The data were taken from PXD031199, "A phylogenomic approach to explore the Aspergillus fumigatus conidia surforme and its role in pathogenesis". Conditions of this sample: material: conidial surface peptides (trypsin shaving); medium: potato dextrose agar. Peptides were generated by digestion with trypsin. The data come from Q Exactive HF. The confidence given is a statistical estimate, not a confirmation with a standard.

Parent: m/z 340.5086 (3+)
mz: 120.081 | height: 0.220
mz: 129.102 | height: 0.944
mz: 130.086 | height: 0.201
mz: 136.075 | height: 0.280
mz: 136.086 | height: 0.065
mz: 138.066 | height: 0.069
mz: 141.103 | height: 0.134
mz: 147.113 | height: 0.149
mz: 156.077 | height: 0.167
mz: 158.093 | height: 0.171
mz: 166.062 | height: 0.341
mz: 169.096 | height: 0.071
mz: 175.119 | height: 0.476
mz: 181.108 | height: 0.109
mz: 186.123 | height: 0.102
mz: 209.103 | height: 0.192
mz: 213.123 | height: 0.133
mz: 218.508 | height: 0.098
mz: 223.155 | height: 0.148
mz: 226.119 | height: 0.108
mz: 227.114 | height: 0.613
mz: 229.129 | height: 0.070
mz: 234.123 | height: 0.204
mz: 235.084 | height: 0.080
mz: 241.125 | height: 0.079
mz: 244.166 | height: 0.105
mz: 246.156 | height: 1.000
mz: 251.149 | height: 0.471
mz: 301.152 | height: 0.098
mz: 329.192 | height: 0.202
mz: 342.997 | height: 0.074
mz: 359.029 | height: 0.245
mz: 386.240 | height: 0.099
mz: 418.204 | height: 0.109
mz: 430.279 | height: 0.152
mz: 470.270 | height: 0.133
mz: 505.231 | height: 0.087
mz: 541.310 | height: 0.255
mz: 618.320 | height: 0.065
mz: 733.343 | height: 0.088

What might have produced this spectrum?
1. TGKDLSGDAR (prob. 99%)

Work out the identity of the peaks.
| m/z | ion |
|---|---|
| 175.119 | y1 |
| 246.156 | y2 |
| 418.204 | y4 |
| 505.231 | y5 |
| 618.320 | y6 |
| 733.343 | y7 |
| 158.093 | y1-NH3 |
| 229.129 | y2-NH3 |
| 301.152 | y6-NH3²⁺ |